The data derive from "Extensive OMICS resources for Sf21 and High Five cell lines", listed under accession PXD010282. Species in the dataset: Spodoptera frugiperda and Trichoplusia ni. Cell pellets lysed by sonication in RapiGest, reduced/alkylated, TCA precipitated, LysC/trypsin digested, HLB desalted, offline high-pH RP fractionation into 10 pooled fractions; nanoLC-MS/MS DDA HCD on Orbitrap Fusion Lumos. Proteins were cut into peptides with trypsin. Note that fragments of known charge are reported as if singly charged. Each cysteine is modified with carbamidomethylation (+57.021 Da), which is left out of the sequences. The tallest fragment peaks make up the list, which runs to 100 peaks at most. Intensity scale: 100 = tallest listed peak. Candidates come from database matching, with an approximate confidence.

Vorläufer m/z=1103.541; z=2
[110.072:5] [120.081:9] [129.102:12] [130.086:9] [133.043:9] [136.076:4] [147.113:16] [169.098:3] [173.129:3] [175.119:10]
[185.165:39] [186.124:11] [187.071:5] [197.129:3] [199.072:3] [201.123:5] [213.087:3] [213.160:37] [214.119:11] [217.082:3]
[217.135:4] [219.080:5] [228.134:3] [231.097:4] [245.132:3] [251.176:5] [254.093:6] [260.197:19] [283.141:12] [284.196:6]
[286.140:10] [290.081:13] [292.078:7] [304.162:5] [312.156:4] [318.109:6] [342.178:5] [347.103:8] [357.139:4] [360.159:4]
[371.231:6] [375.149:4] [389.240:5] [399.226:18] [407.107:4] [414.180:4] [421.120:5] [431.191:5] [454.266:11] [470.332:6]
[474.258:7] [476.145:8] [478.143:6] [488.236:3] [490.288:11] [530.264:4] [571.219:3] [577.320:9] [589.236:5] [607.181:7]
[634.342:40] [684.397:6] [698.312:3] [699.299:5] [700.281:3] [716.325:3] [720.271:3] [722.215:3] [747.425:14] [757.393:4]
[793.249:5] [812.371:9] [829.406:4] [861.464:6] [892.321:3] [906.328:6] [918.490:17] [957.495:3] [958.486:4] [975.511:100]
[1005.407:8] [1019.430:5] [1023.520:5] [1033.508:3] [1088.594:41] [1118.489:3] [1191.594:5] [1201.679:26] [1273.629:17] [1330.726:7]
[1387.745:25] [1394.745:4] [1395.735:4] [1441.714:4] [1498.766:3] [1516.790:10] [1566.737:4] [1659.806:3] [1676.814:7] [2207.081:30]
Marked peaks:
y1-H2O	129.102
y1-NH3	130.086
C(cam) immonium	133.043
y1	147.113
a2	185.165
internal-AD	187.071
internal-TE-H2O	213.087
b2	213.160
internal-NI	228.134
internal-TE	231.097
y2	260.197
b3	284.196
internal-VAD	286.140
internal-CE	290.081
internal-MC	292.078
internal-ADM	318.109
internal-IGGN	342.178
internal-CEG	347.103
y3-H2O	371.231
internal-GSTE	375.149
y3	389.240
b4	399.226
internal-DMC	407.107
internal-MCE	421.120
internal-CEGE	476.145
internal-ADMC	478.143
y4	490.288
b5	530.264
y5	577.320
y6	634.342
y7	747.425
y8	861.464
y9	918.490
y10-H2O	957.495
y10-NH3	958.486
y10	975.511
b9	1005.407
y11	1088.594
b10	1118.489
y12	1201.679
y13	1330.726
y14	1387.745
y15-H2O	1498.766
y15	1516.790
y16	1676.814
Top candidate: LVADMCEGELIGGNIGSTEIK
Probability: 99%
PTMs: only the fixed ones | Calculated mass: 2205.0657 Da | Bond coverage: 19 of 20 | Precursor neutral mass: 2205.067 Da | Residues the ladder does not order: L1-V2